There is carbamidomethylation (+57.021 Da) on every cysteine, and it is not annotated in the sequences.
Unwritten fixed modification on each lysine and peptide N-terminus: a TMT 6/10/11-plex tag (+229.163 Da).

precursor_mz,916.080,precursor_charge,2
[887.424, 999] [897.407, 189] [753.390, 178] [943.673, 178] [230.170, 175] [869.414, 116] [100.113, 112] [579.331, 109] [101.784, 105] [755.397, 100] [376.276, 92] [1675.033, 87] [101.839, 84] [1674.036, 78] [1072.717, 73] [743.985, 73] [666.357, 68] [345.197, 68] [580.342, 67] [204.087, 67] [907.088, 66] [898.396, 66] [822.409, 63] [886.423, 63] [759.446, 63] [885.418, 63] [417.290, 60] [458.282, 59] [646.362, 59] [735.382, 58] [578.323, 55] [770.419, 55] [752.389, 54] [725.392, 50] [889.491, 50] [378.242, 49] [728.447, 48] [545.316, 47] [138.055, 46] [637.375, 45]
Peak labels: y1 376.276; y4 943.673; y5 1072.717; y9^2+ 743.985; b1 345.197; b2 458.282; b3 545.316; b4 646.362; b5 759.446; b9^2+ 728.447; whole tag 230.170
Matches:
  DLSTIEPLKK (99%)
Modifications: only the fixed ones
Formula: C75[13C]12H150N15[15N]3O23
Matched intensity: 23%
Cleavages seen: 7 of 9
Protein match: Acidic leucine-rich nuclear phosphoprotein 32 family member A (Anp32a, P49911)
Organism: Rattus norvegicus

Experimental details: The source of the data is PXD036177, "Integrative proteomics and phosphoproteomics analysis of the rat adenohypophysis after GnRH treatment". The sample was sourced from Rattus norvegicus. Recorded for this sample: material: adenohypophysis; multiplexed conditions: negative control and GnRH (gonadorelin) treated. The sample was digested using trypsin. Spectra were acquired by HCD fragmentation; the instrument was Q Exactive HF.